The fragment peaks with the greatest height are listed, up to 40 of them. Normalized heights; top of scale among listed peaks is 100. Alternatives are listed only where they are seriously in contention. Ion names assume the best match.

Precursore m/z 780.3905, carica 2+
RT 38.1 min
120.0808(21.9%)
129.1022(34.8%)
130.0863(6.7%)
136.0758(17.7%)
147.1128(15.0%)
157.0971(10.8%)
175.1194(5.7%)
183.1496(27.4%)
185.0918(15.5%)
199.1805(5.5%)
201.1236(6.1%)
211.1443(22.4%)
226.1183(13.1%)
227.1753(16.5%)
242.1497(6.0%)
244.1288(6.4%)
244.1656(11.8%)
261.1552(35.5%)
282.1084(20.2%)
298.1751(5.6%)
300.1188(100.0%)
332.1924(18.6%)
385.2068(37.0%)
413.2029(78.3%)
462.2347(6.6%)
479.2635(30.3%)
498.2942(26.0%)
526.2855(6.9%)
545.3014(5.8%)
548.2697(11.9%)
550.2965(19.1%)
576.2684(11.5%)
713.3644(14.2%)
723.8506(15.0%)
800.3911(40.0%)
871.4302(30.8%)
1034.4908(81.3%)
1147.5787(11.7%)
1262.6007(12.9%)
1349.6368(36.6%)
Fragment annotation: immonium F 120.08; y1-H2O 129.10; y1-NH3 130.09; immonium Y 136.08; y1 147.11; int(PS-CO) 157.10; a2 183.15; int(PS) 185.09; b2 211.14; y2-NH3 244.13; y2 261.16; int(PSD-H2O) 282.11; b3 298.18; int(PSD) 300.12; y3 332.19; a4 385.21; b4 413.20; y4-NH3 462.23; y4 479.26; a5 498.29; b5 526.29; y5 550.30; int(PSDIY) 576.27; y6 713.36; y13²⁺ 723.85; y7 800.39; y8 871.43; y9 1034.49; y10 1147.58; y11 1262.60; y12 1349.64
Rank 1: LPSDIYASYAFANK (confident, 99%)
PTMs: none; Precursor mass error: -0.2 ppm; Share of listed intensity explained: 91%; Cleavages seen: 13 of 13; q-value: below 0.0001; Protein: ParA family protein (A8D33_23720, A0A3V7DK01); Species: Salmonella enterica; Stretches of unproven order: none

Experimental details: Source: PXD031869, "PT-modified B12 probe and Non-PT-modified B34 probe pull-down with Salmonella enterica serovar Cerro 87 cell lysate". Organism(s): Salmonella enterica subsp. enterica serovar Cerro. Experimental condition: strain: Cerro 87; material: cell lysate pull-down; medium: LB; treatment: PT-modified DNA probe B12 pull-down. Digestion was done with trypsin. MS used: Q Exactive.